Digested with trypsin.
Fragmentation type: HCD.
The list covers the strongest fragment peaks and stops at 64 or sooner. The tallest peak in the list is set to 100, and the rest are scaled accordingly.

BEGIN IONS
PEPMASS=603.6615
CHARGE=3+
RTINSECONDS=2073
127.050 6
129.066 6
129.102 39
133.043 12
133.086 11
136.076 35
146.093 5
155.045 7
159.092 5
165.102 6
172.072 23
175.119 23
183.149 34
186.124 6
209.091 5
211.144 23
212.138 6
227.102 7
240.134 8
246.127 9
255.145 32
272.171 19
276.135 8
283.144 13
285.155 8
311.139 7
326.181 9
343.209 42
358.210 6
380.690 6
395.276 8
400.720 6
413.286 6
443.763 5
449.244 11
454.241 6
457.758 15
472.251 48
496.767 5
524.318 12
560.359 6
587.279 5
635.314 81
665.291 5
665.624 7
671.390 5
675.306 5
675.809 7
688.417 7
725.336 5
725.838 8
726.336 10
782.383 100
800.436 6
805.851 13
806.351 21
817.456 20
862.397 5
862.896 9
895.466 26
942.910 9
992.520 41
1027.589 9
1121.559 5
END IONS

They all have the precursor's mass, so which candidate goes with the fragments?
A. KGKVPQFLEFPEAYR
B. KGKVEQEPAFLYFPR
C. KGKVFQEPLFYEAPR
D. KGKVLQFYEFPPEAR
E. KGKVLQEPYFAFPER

C fits best.

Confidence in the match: 0.99
Explained peaks: {"136.076": "imm(Y)", "175.119": "y1", "183.149": "int. PL-28", "186.124": "b2", "209.091": "int. EP-18", "211.144": "int. PL", "227.102": "int. EP", "255.145": "y2-17", "272.171": "y2", "276.135": "int. FQ", "283.144": "int. FY-28", "311.139": "int. FY", "326.181": "y3-17", "343.209": "y3", "358.210": "int. PLF", "395.276": "b4-18", "400.720": "b7-17(2+)", "413.286": "b4", "449.244": "b8-17(2+)", "454.241": "y4-18", "457.758": "b8(2+)", "472.251": "y4", "496.767": "y8(2+)", "560.359": "b5", "635.314": "y5", "671.390": "b6-17", "688.417": "b6", "782.383": "y6", "800.436": "b7-17", "817.456": "b7", "895.466": "y7", "992.520": "y8", "1027.589": "b9", "1121.559": "y9"}